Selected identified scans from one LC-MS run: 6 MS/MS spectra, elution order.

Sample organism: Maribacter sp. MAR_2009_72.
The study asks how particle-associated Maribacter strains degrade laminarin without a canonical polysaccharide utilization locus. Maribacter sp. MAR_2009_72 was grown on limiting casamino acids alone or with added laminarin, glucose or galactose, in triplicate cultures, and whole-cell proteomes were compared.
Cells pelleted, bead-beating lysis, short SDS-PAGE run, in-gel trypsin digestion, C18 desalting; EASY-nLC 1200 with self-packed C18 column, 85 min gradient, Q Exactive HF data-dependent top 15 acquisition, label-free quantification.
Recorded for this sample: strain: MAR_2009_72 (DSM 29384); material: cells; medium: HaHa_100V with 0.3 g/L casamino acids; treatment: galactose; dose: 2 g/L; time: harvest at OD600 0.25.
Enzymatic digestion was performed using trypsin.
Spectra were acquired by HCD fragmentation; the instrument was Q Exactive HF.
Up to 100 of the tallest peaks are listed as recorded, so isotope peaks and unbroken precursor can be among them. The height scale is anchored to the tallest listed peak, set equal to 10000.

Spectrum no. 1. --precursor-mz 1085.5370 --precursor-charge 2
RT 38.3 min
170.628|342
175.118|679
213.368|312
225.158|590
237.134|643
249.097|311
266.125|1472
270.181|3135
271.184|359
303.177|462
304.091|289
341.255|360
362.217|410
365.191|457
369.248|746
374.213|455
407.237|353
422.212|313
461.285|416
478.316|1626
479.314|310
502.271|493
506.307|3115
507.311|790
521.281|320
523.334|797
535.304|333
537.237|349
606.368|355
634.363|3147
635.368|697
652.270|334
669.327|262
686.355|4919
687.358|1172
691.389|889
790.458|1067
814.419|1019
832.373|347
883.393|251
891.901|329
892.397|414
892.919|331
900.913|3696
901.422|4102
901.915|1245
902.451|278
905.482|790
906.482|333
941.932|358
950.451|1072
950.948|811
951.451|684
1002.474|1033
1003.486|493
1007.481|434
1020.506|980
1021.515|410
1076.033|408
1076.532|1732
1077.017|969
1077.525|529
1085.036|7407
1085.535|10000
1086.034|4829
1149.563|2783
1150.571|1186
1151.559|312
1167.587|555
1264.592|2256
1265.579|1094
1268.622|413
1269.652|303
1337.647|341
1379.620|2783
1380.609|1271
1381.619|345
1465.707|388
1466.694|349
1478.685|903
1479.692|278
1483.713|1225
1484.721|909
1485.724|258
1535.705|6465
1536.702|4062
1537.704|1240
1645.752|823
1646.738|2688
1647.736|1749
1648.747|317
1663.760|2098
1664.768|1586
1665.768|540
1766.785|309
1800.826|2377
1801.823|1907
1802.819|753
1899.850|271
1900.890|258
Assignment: GVIVHQGVDDFTSQPSGAAGAR isolated at M+1, near certain, 99%
PTMs: none
Formula: C92H145N29O32
Matched intensity: 88%
Observed mass: 2169.059 Da (M+1 peak)
Order not shown by the fragments: G1-I3, P15-S16, G17-A18, G20-A21
Matched peaks: 175.118 y1, 237.134 int VH, 266.125 int HQ, 270.181 b3, 271.184 b3 isotope, 303.177 y3, 341.255 a4, 365.191 int VHQ, 369.248 b4, 374.213 y4, 422.212 int VHQG, 478.316 a5, 502.271 y6, 506.307 b5, 507.311 b5 isotope, 606.368 a6, 634.363 b6, 635.368 b6 isotope, 669.327 y8-17, 686.355 y8, 687.358 y8 isotope, 691.389 b7, 790.458 b8, 814.419 y9, 891.901 y18-18^2, 892.397 y18-17^2, 900.913 y18^2, 901.422 y18^2 isotope, 901.915 y18^2 2nd isotope, 905.482 b9, 906.482 b9 isotope, 941.932 y19-17^2, 950.451 y19^2, 950.948 y19^2 isotope, 951.451 y19^2 2nd isotope, 1020.506 b10, 1021.515 b10 isotope, 1076.033 p-18^2, 1076.532 p-17^2, 1085.036 p^2, 1085.535 p^2 isotope, 1086.034 p^2 2nd isotope, 1149.563 y12, 1150.571 y12 isotope, 1167.587 b11, 1264.592 y13, 1268.622 b12, 1337.647 b13-18, 1379.620 y14, 1465.707 b14-18, 1478.685 y15, 1479.692 y15 isotope, 1483.713 b14, 1484.721 b14 isotope, 1485.724 b14 2nd isotope, 1535.705 y16, 1536.702 y16 isotope, 1537.704 y16 2nd isotope, 1645.752 y17-18, 1646.738 y17-17, 1647.736 y17-17 isotope, 1648.747 y17-17 2nd isotope, 1663.760 y17, 1664.768 y17 isotope, 1665.768 y17 2nd isotope, 1800.826 y18, 1801.823 y18 isotope, 1802.819 y18 2nd isotope

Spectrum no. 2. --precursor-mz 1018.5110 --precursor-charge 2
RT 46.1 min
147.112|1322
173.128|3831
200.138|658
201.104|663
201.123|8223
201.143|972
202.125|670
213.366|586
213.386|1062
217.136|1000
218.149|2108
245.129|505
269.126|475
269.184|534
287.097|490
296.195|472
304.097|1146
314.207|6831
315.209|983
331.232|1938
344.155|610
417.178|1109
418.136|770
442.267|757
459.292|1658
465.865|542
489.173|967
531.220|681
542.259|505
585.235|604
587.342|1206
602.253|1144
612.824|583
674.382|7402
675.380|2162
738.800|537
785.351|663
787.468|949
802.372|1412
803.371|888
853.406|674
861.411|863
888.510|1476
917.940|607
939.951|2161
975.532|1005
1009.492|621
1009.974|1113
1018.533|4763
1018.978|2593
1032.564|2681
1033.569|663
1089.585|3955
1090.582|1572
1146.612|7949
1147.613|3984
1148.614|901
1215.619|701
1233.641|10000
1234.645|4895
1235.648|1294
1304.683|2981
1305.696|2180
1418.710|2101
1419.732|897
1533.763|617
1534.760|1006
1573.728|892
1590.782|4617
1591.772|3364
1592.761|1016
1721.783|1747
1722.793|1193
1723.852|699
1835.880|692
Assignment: TVLMGDNASGGGSTISQQLAK isolated at M+1, near certain, 99%
PTMs: none
Formula: C83H143N25O32S
Matched intensity: 82%
Observed mass: 2035.007 Da (M+1 peak)
Order not shown by the fragments: T1-V2
Matched peaks: 147.112 y1, 173.128 a2, 200.138 y2-18, 201.123 b2, 202.125 b2 isotope, 217.136 int LM-28, 218.149 y2, 245.129 int LM, 287.097 int GDN, 296.195 b3-18, 304.097 int MGD, 314.207 b3, 315.209 b3 isotope, 331.232 y3, 344.155 int SQQ, 417.178 int LMGD, 418.136 int MGDN, 442.267 y4-17, 459.292 y4, 587.342 y5, 674.382 y6, 675.380 y6 isotope, 785.351 b8-17, 787.468 y7, 802.372 b8, 803.371 b8 isotope, 861.411 y18^2, 888.510 y8, 917.940 y19^2, 975.532 y9, 1009.492 p-17^2, 1032.564 y10, 1033.569 y10 isotope, 1089.585 y11, 1090.582 y11 isotope, 1146.612 y12, 1147.613 y12 isotope, 1148.614 y12 2nd isotope, 1215.619 y13-18, 1233.641 y13, 1234.645 y13 isotope, 1235.648 y13 2nd isotope, 1304.683 y14, 1305.696 y14 isotope, 1418.710 y15, 1533.763 y16, 1534.760 y16 isotope, 1573.728 y17-17, 1590.782 y17, 1591.772 y17 isotope, 1721.783 y18, 1722.793 y18 isotope

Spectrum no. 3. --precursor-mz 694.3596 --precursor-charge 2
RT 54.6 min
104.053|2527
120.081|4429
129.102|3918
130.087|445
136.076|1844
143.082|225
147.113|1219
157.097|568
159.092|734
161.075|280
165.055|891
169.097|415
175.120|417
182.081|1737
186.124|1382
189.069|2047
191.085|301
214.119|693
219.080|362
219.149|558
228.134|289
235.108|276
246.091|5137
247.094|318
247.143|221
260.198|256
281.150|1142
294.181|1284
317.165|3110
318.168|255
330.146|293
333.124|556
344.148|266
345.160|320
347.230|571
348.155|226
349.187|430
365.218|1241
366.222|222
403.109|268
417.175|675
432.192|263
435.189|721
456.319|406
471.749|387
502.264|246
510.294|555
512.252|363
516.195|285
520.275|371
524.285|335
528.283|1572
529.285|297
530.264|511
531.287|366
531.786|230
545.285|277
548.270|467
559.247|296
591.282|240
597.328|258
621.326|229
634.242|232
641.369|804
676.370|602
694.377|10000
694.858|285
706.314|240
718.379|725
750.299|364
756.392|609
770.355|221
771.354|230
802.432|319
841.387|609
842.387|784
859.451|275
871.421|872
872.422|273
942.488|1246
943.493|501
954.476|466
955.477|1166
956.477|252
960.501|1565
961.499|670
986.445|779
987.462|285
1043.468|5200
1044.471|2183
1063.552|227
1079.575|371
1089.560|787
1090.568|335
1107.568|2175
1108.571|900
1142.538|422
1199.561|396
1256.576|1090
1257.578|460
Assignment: KLTISGSN[Deamidated]GTFVY, near certain, 99%
PTMs: deamidation on N8
Formula: C63H98N14O21
Matched intensity: 22%
Observed mass: 1386.705 Da
Order not shown by the fragments: K1-I4, S5-N8
Matched peaks: 120.081 immonium F, 136.076 immonium Y, 182.081 y1, 281.150 y2, 456.319 b4, 471.749 b10-18^2, 545.285 b11-18^2, 802.432 b8, 859.451 b9, 942.488 b10-18, 943.493 b10-18 isotope, 960.501 b10, 961.499 b10 isotope, 1079.575 a11, 1089.560 b11-18, 1090.568 b11-18 isotope, 1107.568 b11, 1108.571 b11 isotope

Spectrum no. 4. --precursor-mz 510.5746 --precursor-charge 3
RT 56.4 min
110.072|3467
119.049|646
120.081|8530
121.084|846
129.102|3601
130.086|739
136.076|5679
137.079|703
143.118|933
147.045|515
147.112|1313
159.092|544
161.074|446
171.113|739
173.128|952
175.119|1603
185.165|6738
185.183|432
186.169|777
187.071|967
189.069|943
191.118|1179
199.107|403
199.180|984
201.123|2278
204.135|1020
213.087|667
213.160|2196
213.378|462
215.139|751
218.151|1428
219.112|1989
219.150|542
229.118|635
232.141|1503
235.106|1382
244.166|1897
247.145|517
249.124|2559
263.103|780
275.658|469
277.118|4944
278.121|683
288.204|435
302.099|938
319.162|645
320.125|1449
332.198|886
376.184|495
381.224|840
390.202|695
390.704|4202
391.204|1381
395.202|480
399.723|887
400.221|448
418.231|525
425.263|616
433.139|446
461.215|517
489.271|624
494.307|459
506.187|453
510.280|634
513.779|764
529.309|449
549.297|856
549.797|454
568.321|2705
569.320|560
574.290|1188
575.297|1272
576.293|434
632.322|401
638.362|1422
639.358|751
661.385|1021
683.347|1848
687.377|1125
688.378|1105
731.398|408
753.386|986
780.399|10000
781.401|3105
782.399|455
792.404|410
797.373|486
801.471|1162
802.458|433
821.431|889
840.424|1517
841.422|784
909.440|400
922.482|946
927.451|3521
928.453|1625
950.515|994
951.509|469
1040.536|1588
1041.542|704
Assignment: MGEDFGIPDE[Methyl]HIR, very likely, 90%
PTMs: methylation on E10
Formula: C66H100N18O22S
Matched intensity: 34%
Observed mass: 1528.702 Da
Order not shown by the fragments: M1-G2, E3-D4, G6-I7
Matched peaks: 110.072 immonium H, 120.081 immonium F, 121.084 immonium F isotope, 161.074 a2, 175.119 y1, 189.069 b2, 275.658 y4-18^2, 288.204 y2, 302.099 int GED, 320.125 int DFG, 390.704 y6^2, 391.204 y6^2 isotope, 425.263 y3, 433.139 b4, 549.297 y9^2, 549.797 y9^2 isotope, 568.321 y4, 569.320 y4 isotope, 683.347 y5, 780.399 y6, 781.401 y6 isotope, 782.399 y6 2nd isotope, 950.515 y8

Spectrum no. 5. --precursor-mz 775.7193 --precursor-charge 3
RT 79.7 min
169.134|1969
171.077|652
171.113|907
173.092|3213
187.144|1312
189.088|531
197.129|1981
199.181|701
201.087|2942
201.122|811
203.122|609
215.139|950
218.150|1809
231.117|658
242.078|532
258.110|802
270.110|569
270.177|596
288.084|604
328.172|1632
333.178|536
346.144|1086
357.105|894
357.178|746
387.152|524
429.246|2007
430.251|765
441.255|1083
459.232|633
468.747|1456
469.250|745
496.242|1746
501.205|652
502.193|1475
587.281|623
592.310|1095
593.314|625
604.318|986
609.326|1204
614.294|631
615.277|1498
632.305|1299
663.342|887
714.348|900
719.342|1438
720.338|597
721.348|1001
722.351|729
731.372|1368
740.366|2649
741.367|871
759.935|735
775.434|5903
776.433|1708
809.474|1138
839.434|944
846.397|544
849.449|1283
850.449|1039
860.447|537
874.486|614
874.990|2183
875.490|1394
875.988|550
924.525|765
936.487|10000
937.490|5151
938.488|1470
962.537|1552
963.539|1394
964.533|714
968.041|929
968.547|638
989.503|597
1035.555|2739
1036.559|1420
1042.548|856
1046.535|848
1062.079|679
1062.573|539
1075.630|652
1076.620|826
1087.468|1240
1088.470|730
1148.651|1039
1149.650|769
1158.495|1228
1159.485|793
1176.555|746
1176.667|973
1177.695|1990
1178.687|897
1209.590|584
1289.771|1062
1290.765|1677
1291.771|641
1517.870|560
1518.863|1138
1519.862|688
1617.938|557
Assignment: QAGFDIVDGDSAIVPVMLYDAK isolated at M+1, near certain, 99%
PTMs: none
Formula: C104H162N24O34S
Matched intensity: 41%
Observed mass: 2324.136 Da (M+1 peak)
Order not shown by the fragments: Q1-I6, G9-A12, A21-K22
Matched peaks: 201.122 y2-17, 218.150 y2, 288.084 int DGD, 333.178 y3, 387.152 int VDGD, 441.255 int PVML, 468.747 y8^2, 469.250 y8^2 isotope, 496.242 y4, 501.205 b5-18, 502.193 b5-17, 604.318 int PVMLY, 609.326 y5, 614.294 b6-18, 615.277 b6-17, 632.305 b6, 714.348 b7-17, 719.342 int PVMLYD, 731.372 b7, 740.366 y6, 741.367 y6 isotope, 839.434 y7, 846.397 b8, 936.487 y8, 937.490 y8 isotope, 938.488 y8 2nd isotope, 1035.555 y9, 1036.559 y9 isotope, 1087.468 b11-18, 1088.470 b11-18 isotope, 1148.651 y10, 1149.650 y10 isotope

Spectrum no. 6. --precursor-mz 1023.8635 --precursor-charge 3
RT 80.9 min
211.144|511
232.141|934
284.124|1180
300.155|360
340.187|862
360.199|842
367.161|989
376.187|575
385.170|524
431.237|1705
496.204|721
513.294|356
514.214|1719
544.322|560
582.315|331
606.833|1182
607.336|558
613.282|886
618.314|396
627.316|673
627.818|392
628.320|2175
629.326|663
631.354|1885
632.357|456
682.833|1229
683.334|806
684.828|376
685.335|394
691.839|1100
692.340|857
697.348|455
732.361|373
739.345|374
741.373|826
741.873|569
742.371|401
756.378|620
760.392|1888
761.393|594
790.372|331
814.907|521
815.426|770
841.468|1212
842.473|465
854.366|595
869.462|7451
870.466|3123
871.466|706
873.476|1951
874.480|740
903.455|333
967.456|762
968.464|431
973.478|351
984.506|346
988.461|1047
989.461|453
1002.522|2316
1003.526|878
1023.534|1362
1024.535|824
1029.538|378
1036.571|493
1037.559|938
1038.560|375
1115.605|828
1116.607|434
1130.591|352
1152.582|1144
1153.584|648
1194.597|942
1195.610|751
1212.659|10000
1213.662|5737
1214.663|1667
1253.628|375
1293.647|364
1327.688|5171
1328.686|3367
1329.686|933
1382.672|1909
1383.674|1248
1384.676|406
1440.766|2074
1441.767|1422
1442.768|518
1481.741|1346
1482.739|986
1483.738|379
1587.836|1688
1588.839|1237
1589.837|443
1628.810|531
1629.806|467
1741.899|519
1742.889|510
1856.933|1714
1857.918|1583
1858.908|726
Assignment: RVGWNGAIPADNEVFLDPIELESLAQGR isolated at M+3, very likely, 95%
PTMs: none
Formula: C136H212N38O43
Matched intensity: 50%
Observed mass: 3068.569 Da (M+3 peak)
Order not shown by the fragments: R1-A7, I8-V14, G27-R28
Matched peaks: 211.144 int IP, 232.141 y2, 284.124 int PAD, 340.187 int PIE, 360.199 y3, 376.187 int EVF, 431.237 y4, 544.322 y5, 582.315 int PIELE, 606.833 y11^2, 607.336 y11^2 isotope, 631.354 y6, 632.357 y6 isotope, 741.373 b7, 742.371 b7 isotope, 760.392 y7, 761.393 y7 isotope, 873.476 y8, 874.480 y8 isotope, 984.506 y9-18, 1002.522 y9, 1003.526 y9 isotope, 1115.605 y10, 1116.607 y10 isotope, 1212.659 y11, 1213.662 y11 isotope, 1214.663 y11 2nd isotope, 1253.628 b23-17^2, 1327.688 y12, 1328.686 y12 isotope, 1329.686 y12 2nd isotope, 1440.766 y13, 1441.767 y13 isotope, 1442.768 y13 2nd isotope, 1587.836 y14, 1588.839 y14 isotope, 1589.837 y14 2nd isotope